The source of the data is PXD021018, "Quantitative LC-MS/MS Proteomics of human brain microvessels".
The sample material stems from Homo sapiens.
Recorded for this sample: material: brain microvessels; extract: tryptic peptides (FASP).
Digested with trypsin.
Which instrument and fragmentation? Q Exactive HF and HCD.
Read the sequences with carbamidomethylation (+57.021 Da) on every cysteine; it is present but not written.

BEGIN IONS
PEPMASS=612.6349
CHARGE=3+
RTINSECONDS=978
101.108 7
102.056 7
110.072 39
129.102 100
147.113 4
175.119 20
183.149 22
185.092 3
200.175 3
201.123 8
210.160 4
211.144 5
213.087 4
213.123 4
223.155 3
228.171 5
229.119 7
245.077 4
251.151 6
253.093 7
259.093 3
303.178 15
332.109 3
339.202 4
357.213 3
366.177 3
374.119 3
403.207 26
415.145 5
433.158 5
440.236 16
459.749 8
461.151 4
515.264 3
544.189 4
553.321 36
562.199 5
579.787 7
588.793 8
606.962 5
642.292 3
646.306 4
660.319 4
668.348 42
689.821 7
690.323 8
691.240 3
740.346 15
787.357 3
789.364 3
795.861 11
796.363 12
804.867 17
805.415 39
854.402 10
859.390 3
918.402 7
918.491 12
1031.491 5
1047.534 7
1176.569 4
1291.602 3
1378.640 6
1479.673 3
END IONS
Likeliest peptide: KVETSDEEIHDLHQR - firm
PTMs: none
Chemical formula: C76H122N24O29
Theoretical neutral mass: 1834.8810 Da
Matched intensity: 76%
Cleavages seen: 14 of 14
Protein match: Epoxide hydrolase 1 (EPHX1, P07099)
Location: 52-66
Measured neutral mass: 1834.883 Da
Peptide ends: one end was not made by the enzyme
Order not shown by the fragments: none
Marked peaks: 101.108 a1 | 102.056 immonium E | 110.072 immonium H | 175.119 y1 | 200.175 a2 | 201.123 internal-VE-CO | 210.160 b2-H2O | 211.144 b2-NH3 | 223.155 internal-IH-CO | 228.171 b2 | 229.119 internal-VE | 245.077 internal-DE | 251.151 internal-IH | 253.093 internal-HD | 259.093 internal-EE | 303.178 y2 | 332.109 internal-SDE | 339.202 b3-H2O | 357.213 b3 | 366.177 internal-IHD | 374.119 internal-DEE | 403.207 y6^2 | 433.158 internal-ETSD | 440.236 y3 | 459.749 y7^2 | 461.151 internal-SDEE | 515.264 y8-H2O^2 | 553.321 y4 | 579.787 y9-H2O^2 | 588.793 y9^2 | 606.962 precursor-NH3^3 | 642.292 b11^2 | 646.306 y10^2 | 660.319 b6 | 668.348 y5 | 689.821 y11^2 | 690.323 b12-NH3^2 | 740.346 y12^2 | 789.364 b7 | 795.861 y13-H2O^2 | 796.363 y13-H2O^2 iso1 | 804.867 y13^2 | 805.415 y6 | 854.402 y14^2 | 918.402 b8 | 918.491 y7 | 1031.491 b9 | 1047.534 y8 | 1176.569 y9 | 1291.602 y10 | 1378.640 y11 | 1479.673 y12